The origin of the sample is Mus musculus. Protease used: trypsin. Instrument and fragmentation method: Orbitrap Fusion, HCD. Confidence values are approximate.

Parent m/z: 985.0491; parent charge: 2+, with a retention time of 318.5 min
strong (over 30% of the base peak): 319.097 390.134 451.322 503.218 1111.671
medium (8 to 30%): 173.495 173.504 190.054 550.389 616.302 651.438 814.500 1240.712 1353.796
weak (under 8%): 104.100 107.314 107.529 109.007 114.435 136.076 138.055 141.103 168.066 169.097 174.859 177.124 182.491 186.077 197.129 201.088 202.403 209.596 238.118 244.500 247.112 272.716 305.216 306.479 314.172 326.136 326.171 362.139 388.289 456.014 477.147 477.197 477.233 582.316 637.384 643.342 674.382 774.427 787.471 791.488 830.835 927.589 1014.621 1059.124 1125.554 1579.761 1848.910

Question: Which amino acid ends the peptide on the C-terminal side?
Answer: The residue is lysine (K).

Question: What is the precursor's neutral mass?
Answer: 1968.084 Da = 2 × (m/z − 1.00728).

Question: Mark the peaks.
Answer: 136.076 imm Y | 190.054 b1 | 201.088 internal EA | 305.216 tag ion | 314.172 internal EAL | 319.097 b2 | 326.136 b3-CH4SO | 362.139 a3 | 390.134 b3 | 451.322 y1 | 503.218 b4 | 550.389 y2 | 616.302 b5 | 651.438 y3 | 814.500 y4 | 927.589 y5 | 1014.621 y6 | 1111.671 y7 | 1240.712 y8 | 1353.796 y9

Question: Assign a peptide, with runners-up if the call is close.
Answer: (ac)-M(ox)EALILEPSLYTVK(tmtpro) [very strong]